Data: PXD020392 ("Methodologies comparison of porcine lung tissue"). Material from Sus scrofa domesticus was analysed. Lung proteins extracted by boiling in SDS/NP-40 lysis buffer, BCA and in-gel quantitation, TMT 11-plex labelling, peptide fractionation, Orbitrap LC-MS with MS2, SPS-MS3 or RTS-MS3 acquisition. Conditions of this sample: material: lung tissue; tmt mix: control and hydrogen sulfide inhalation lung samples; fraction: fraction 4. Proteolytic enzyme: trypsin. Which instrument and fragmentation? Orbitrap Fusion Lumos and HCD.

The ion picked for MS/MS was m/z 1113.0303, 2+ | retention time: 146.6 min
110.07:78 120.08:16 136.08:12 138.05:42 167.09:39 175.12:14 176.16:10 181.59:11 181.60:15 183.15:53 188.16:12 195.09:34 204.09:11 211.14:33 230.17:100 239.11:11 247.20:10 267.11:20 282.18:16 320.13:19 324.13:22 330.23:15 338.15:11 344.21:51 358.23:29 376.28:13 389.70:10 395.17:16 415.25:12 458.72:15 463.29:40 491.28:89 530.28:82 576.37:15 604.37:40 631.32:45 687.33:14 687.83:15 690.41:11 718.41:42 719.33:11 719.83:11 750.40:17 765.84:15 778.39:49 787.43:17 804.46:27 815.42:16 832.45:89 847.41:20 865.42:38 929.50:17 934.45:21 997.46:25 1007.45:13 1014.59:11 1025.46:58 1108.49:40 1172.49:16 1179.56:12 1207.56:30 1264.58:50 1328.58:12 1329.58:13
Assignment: [+229.1629]-QGDTFSC[+57.0215]M[+15.9949]VGHEALPLAF
Probability correct: 99%
PTMs: a TMT 6/10/11-plex tag on the N-terminus, carbamidomethylation on C7 and oxidation on M8 | Elemental formula: C95[13C]4H150N23[15N]O30S2 | Calculated mass: 2224.0496 Da | Error: -1.6 ppm | Explained intensity: 48% | Bonds covered: 9 of 17 | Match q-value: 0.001 | Observed mass: 2224.046 Da | Order taken from the database: V9-G10, H11-F18
Assignments:
358.23	b1+
415.25	b2+
530.28	b3+
631.32	b4+
778.39	b5+
865.42	b6+
1025.46	b7+
1172.49	b8+
1328.58	b10+
847.41	b6-H2O+
1007.45	b7-H2O+
1108.49	b8-CH4SO+
1207.56	b9-CH4SO+
1264.58	b10-CH4SO+
330.23	a1+
750.40	a5+
997.46	a7+
282.18	int(ALP)
320.13	int(HEA-H2O)
324.13	int(GHE)
338.15	int(HEA)
395.17	int(GHEA)
110.07	imm H
120.08	imm F
230.17	cleaved tag
1329.58	b10+ M+1